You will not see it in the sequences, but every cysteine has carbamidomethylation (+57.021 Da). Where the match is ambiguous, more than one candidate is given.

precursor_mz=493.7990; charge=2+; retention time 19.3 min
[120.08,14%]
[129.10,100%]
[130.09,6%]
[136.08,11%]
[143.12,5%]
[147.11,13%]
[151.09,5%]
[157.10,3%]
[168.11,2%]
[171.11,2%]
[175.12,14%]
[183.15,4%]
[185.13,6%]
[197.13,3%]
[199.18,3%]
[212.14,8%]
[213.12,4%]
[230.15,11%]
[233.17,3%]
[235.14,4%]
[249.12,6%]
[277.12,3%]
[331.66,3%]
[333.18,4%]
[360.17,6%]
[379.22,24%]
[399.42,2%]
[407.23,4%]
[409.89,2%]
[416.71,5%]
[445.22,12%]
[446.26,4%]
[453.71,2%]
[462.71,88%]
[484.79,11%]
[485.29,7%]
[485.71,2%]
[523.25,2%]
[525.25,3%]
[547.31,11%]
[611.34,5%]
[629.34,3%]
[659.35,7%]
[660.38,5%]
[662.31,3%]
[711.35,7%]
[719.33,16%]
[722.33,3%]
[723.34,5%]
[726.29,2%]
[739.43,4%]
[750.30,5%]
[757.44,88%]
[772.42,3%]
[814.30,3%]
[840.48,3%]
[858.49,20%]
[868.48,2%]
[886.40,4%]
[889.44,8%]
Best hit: KTPLTLGEK
Probability correct: 99%
Also possible: none close
Modifications: none
Molecular formula: C44H79N11O14
Monoisotopic mass: 985.5808 Da
Matched intensity: 52%
Cleavages seen: 6 of 8
Neutral mass: 985.583 Da
Stretches of unproven order: P3-L4, G7-E8
Peak assignments: y1-H2O (129.10); y7 (757.44); y7^2 (379.22); y8 (858.49); y1 (147.11); y5 (547.31); precursor-H2O^2 (484.79); b2 (230.15); b2-H2O (212.14); precursor-NH3^2 (485.29); y1-NH3 (130.09); internal PLTLGE (611.34); y3 (333.18); y7-H2O (739.43); b2-NH3 (213.12); y4 (446.26); b8 (840.48)

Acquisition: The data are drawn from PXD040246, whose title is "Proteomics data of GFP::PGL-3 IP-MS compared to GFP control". The analysed material came from Caenorhabditis elegans. Conditions of this sample: material: embryos; treatment: heat stress (26 °C); extract: GFP-Trap immunoprecipitation. Digested with trypsin. Acquisition details: instrument Orbitrap Exploris 480, fragmentation HCD.